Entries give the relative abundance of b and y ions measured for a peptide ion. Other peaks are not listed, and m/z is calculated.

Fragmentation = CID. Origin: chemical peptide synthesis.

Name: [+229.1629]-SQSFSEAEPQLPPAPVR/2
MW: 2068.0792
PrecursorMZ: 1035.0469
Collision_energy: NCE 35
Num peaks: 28
317.202 20 b1+
371.240 30 y3+
442.277 10 y4+
445.261 60 b2+
532.293 70 b3+
539.330 30 y5+
636.383 549 y6+
652.354 10 y12++
679.361 90 b4+
749.467 70 y7+
766.393 80 b5+
877.525 60 y8+
895.436 270 b6+
966.473 220 b7+
974.578 999 y9+
1095.516 739 b8+
1103.621 100 y10+
1174.658 220 y11+
1192.568 10 b9+
1303.700 70 y12+
1320.627 150 b10+
1390.733 170 y13+
1433.711 290 b11+
1537.801 60 y14+
1624.833 70 y15+
1698.854 20 b14+
1752.891 20 y16+
1894.975 20 b16+

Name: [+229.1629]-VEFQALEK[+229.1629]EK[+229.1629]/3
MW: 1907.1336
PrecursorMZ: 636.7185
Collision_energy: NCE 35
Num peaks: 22
329.239 206 b1+
376.276 411 y1+
431.792 735 y3++
458.281 411 b2+
496.313 176 y4++
505.318 206 y2+
552.855 206 y5++
588.374 323 y6++
605.350 206 b3+
652.403 176 y7++
702.419 264 b8++
725.937 823 y8++
733.408 206 b4+
766.940 646 b9++
790.458 999 y9++
804.445 264 b5+
862.576 147 y3+
917.529 176 b6+
991.619 118 y4+
1046.572 235 b7+
1104.703 59 y5+
1175.740 59 y6+

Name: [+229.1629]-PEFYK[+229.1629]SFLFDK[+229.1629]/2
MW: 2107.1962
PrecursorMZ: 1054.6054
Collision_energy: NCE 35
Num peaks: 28
376.276 539 y1+
456.266 170 b2+
491.303 60 y2+
603.334 130 b3+
605.847 30 b6++
638.371 120 y3+
671.910 20 y7++
679.381 20 b7++
735.924 50 b8++
751.455 130 y4+
753.442 40 y8++
766.397 90 b4+
809.458 50 b9++
826.976 210 y9++
866.971 789 b10++
891.498 20 y10++
898.524 160 y5+
985.556 310 y6+
1123.655 200 b5+
1210.687 70 b6+
1342.813 120 y7+
1357.756 140 b7+
1470.840 240 b8+
1505.877 140 y8+
1617.908 190 b9+
1652.945 120 y9+
1732.935 999 b10+
1781.988 20 y10+

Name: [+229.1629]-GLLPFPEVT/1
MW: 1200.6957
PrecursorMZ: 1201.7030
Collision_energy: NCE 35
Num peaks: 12
400.276 300 b2+
445.229 90 y4+
513.360 659 b3+
592.298 10 y5+
610.413 60 b4+
689.350 210 y6+
757.481 759 b5+
802.435 999 y7+
854.534 40 b6+
915.519 20 y8+
983.576 440 b7+
1082.645 739 b8+

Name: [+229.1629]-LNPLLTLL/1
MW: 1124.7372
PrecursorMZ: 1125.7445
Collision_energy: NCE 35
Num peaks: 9
343.254 70 b1+
457.297 290 b2+
554.350 110 b3+
667.434 500 b4+
669.455 50 y6+
780.518 889 b5+
783.497 130 y7+
881.566 999 b6+
994.650 979 b7+

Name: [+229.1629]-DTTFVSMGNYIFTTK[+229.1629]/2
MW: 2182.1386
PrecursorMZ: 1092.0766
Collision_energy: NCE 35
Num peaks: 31
345.197 80 b1+
376.276 150 y1+
446.245 100 b2+
477.323 180 y2+
547.292 200 b3+
558.319 10 y7++
578.371 290 y3+
652.350 10 y9++
694.361 659 b4+
725.440 539 y4+
793.429 729 b5+
838.524 290 y5+
869.458 20 y13++
880.461 350 b6+
1001.587 230 y6+
1011.502 220 b7+
1068.523 170 b8+
1115.630 150 y7+
1172.651 599 y8+
1182.566 210 b9+
1303.692 280 y9+
1345.630 330 b10+
1390.724 999 y10+
1458.714 290 b11+
1489.792 340 y11+
1605.782 190 b12+
1636.861 120 y12+
1706.830 60 b13+
1737.908 80 y13+
1807.877 50 b14+
1838.956 100 y14+

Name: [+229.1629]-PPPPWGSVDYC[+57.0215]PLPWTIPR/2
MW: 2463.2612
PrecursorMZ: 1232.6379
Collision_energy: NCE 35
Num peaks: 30
424.276 20 b2+
486.303 20 y4+
570.305 10 y9++
672.383 10 y5+
709.350 10 y11++
769.436 210 y6+
804.461 70 b5+
830.911 10 y14++
861.482 90 b6+
882.520 20 y7+
948.514 50 b7+
972.477 40 y16++
979.572 170 y8+
1021.004 310 y17++
1047.583 70 b8+
1069.530 260 y18++
1139.603 110 y9+
1162.609 779 b9+
1302.666 999 y10+
1325.673 60 b10+
1417.693 100 y11+
1485.703 130 b11+
1516.762 40 y12+
1582.756 10 b12+
1603.794 60 y13+
1660.815 100 y14+
1695.840 200 b13+
1846.895 20 y15+
1943.947 80 y16+
1978.972 30 b15+

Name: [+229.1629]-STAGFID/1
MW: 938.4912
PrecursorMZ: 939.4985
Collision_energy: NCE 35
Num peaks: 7
317.202 30 b1+
418.250 80 b2+
489.287 110 b3+
546.308 260 b4+
623.304 20 y6+
693.377 999 b5+
806.461 949 b6+

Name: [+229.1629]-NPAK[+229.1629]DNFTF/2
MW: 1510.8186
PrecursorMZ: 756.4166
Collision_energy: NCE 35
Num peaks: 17
344.213 250 b1+
435.284 90 b4++
441.266 20 b2+
492.798 999 b5++
512.303 30 b3+
536.287 20 y7++
549.819 270 b6++
584.814 30 y8++
623.353 420 b7++
643.272 10 y5+
673.877 280 b8++
869.561 20 b4+
984.588 30 b5+
1000.530 50 y6+
1071.567 20 y7+
1098.631 10 b6+
1168.620 410 y8+

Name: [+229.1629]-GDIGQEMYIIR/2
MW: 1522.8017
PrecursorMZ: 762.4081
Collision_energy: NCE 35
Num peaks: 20
287.192 80 b1+
288.203 30 y2+
401.287 80 y3+
402.219 899 b2+
515.303 190 b3+
564.350 80 y4+
572.324 120 b4+
619.316 20 y10++
695.391 529 y5+
700.383 260 b5+
824.433 120 y6+
829.425 729 b6+
952.492 80 y7+
960.466 539 b7+
1009.514 480 y8+
1122.598 999 y9+
1123.529 909 b8+
1236.613 380 b9+
1237.625 220 y10+
1349.697 250 b10+

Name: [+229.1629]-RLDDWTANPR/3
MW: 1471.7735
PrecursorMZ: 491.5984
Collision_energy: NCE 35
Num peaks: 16
175.119 10 y1+
193.611 20 y3++
272.172 80 y2+
307.695 30 b3++
365.208 999 b4++
386.215 40 y3+
457.252 110 y4+
458.248 60 b5++
508.772 30 b6++
544.262 30 y9++
558.299 80 y5+
601.312 100 b8++
614.382 30 b3+
649.838 20 b9++
744.379 340 y6+
859.406 90 y7+

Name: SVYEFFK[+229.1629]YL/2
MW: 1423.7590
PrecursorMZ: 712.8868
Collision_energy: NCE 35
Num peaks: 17
295.165 90 y2+
350.171 20 b3+
473.784 20 y5++
479.214 40 b4+
538.305 10 y6++
565.808 230 b7++
619.837 190 y7++
626.282 70 b5+
647.339 999 b8++
652.423 140 y3+
669.371 110 y8++
773.350 50 b6+
799.492 120 y4+
946.560 80 y5+
1075.603 30 y6+
1130.608 180 b7+
1238.666 10 y7+

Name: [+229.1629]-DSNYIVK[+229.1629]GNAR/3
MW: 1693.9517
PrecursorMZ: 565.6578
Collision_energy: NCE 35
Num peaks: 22
175.119 50 y1+
246.156 25 y2+
345.197 275 b1+
387.743 75 y5++
417.220 125 y4+
432.229 50 b2+
437.277 75 y6++
493.819 125 y7++
546.272 350 b3+
575.351 75 y8++
632.372 75 y9++
639.877 649 b7++
668.387 125 b8++
675.888 999 y10++
709.335 425 b4+
725.409 674 b9++
760.927 799 b10++
774.478 100 y5+
822.419 150 b5+
873.547 100 y6+
921.488 50 b6+
986.631 25 y7+